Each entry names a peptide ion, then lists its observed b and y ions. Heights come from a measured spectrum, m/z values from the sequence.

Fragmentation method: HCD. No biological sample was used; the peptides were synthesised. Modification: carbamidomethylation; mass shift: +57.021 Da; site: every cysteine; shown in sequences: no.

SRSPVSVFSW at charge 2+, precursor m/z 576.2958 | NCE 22
205.097 [62.26] (y1+)
244.140 [2.84] (b2+)
292.129 [85.69] (y2+)
331.172 [1.81] (b3+)
357.201 [5.57] (b7++)
430.735 [12.74] (b8++)
439.198 [32.47] (y3+)
474.251 [17.92] (b9++)
527.294 [17.61] (b5+)
538.266 [2.18] (y4+)
614.326 [9.44] (b6+)
625.298 [5.81] (y5+)
713.394 [70.85] (b7+)
821.419 [1.41] (y7+)
860.462 [100.00] (b8+)
908.451 [2.27] (y8+)
947.495 [82.67] (b9+)

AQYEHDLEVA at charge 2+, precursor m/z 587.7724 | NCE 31
189.123 [22.64] (y2+)
200.103 [15.78] (b2+)
363.166 [1.47] (b3+)
372.651 [2.26] (b6++)
429.193 [3.25] (b7++)
493.714 [3.73] (b8++)
629.268 [7.81] (b5+)
744.295 [17.97] (b6+)
857.379 [27.64] (b7+)
975.442 [3.96] (y8+)
986.421 [100.00] (b8+)
1085.490 [4.12] (b9+)

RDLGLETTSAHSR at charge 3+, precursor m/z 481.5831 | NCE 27
175.119 [24.68] (y1+)
200.109 [13.95] (y3++)
235.627 [6.48] (y4++)
262.151 [12.46] (y2+)
279.143 [19.18] (y5++)
329.667 [23.25] (y6++)
342.687 [7.02] (b6++)
380.191 [28.27] (y7++)
385.219 [3.27] (b3+)
399.210 [35.50] (y3+)
442.241 [33.50] (b4+)
444.712 [5.92] (y8++)
470.247 [50.98] (y4+)
555.325 [66.50] (b5+)
557.279 [100.00] (y5+)
586.307 [3.20] (y11++)
591.299 [6.25] (b11++)
643.820 [3.67] (y12++)
658.327 [57.86] (y6+)
684.367 [75.15] (b6+)
759.374 [36.50] (y7+)
785.415 [24.17] (b7+)
886.463 [6.02] (b8+)
888.417 [6.32] (y8+)
973.495 [2.99] (b9+)
1044.532 [4.05] (b10+)

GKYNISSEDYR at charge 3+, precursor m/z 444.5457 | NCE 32
175.119 [30.59] (y1+)
186.124 [10.84] (b2+)
227.108 [1.82] (y3++)
232.119 [0.76] (b4++)
332.177 [3.11] (b6++)
335.146 [1.65] (y5++)
338.182 [100.00] (y2+)
349.187 [5.27] (b3+)
453.209 [23.83] (y3+)
463.230 [18.99] (b4+)
576.314 [10.12] (b5+)
582.252 [15.49] (y4+)
663.346 [0.93] (b6+)
669.284 [45.17] (y5+)
756.316 [22.03] (y6+)